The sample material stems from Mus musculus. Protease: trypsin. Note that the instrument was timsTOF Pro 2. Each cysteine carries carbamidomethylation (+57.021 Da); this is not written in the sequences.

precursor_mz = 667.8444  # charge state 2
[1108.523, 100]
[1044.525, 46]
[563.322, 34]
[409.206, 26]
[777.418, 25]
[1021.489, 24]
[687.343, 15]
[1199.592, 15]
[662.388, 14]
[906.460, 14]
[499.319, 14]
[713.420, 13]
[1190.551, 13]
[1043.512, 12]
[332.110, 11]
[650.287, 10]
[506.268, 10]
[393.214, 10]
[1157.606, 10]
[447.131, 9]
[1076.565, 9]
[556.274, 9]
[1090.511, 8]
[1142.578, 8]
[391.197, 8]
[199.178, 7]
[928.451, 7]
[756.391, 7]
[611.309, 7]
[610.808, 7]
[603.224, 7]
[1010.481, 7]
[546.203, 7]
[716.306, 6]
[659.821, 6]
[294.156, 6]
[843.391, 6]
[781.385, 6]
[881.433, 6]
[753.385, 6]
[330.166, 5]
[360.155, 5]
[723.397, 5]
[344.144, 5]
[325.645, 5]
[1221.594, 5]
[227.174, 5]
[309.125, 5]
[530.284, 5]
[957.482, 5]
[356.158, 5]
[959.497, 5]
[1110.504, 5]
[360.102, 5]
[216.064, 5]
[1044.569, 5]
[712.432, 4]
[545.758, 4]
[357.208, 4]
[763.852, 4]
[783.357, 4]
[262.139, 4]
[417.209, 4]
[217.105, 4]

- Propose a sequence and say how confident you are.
  LLSDEDVGLM[Oxidation]VK (prob. 99%)

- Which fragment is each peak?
  y3 (393.214) | y5 (563.322) | y6 (662.388) | y7 (777.418) | y8 (906.460) | y9 (1021.489) | y10 (1108.523) | y11 (1221.594) | y11^2 (611.309) | b2 (227.174) | y7-CH4SO (713.420) | y9-CH4SO (957.482) | y10-CH4SO (1044.525) | y10-H2O (1090.511) | y10-H2O^2 (545.758) | y11-CH4SO (1157.606) | a2 (199.178) | SDE internal (332.110) | EDV internal (344.144) | DED internal (360.102)

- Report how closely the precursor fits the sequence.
  Theoretical m/z = 667.8472, thus error = -4.2 ppm.

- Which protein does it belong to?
  Neutrophil cytosol factor 4 (Ncf4, P97369), residues 297 to 308.

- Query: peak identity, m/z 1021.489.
  For m/z 1021.489, the assignment is y9: the last 9 residues (DEDVGLMVK), charge 1+.